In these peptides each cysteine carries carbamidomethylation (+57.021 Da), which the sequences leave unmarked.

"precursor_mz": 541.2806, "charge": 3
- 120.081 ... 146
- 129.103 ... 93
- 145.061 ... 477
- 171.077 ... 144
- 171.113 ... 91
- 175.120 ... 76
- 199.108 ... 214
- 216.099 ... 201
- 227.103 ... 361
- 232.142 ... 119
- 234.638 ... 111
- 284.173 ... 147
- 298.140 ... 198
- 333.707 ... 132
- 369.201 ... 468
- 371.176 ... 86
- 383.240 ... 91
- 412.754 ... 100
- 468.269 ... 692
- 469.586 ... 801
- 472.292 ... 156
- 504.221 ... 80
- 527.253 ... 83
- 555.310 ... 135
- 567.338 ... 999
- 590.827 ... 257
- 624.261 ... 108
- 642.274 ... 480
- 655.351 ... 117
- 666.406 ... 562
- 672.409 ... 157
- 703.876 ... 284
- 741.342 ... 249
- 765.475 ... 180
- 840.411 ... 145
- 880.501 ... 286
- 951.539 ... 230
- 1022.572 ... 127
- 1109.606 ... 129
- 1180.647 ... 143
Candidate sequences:
  SGAPQ(+0.98)ASAADVVVVHGR [0.99]
Modifications: deamidation on Q5; Formula: C68H112N22O24; Precursor error: -1.2 ppm; Bond coverage: 15 of 16; Protein match: 3-ketoacyl-CoA thiolase, peroxisomal (ACAA1, P09110); Position in protein: 28-44; Protein's organism: Homo sapiens; Measured neutral mass: 1620.820 Da
Fragment assignments: 145.061 = b2, 175.120 = y1, 199.108 = int. PQ(+0.98)-CO, 216.099 = b3, 227.103 = int. PQ(+0.98), 232.142 = y2, 234.638 = y4(2+), 284.173 = y5(2+), 298.140 = int. APQ(+0.98), 333.707 = y6(2+), 369.201 = y3, 383.240 = y7(2+), 468.269 = y4, 469.586 = y14(3+), 555.310 = y11(2+), 567.338 = y5, 590.827 = y12(2+), 655.351 = y13(2+), 666.406 = y6, 703.876 = y14(2+), 765.475 = y7, 880.501 = y8, 951.539 = y9, 1022.572 = y10, 1109.606 = y11, 1180.647 = y12

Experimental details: The biological source of the sample is Homo sapiens. Fragmentation by HCD.